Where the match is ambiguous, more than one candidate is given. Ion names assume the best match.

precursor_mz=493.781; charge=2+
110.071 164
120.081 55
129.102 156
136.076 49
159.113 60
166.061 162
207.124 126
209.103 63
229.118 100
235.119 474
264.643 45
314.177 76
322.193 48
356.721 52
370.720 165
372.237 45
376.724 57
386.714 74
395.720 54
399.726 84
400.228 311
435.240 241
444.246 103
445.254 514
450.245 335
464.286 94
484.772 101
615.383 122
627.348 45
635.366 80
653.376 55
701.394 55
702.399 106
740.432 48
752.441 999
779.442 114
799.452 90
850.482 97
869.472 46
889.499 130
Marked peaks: 110.071 Imm-H, 207.124 a2, 229.118 y2-H2O, 235.119 b2, 264.643 b4++, 314.177 b5++, 370.720 b6++, 376.724 y6++, 435.240 b7++, 445.254 y7++, 484.772 parent-H2O++, 615.383 y5, 627.348 b5, 740.432 b6, 752.441 y6, 869.472 b7, 889.499 y7
Proposed peptide: PHHRVIEV
Est. probability: 99%
PTMs: none; Chemical formula: C44H71N15O11; Monoisotopic mass: 985.5457 Da; Intensity explained: 60%; Cleavages seen: 7 of 7; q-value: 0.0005

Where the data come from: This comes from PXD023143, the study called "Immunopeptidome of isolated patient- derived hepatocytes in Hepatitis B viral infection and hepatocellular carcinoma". Biological source: Homo sapiens. Conditions of this sample: extract: HLA-I bound peptides (immunoprecipitation). No protease was added before measurement. Acquisition: HCD on Orbitrap Fusion Lumos.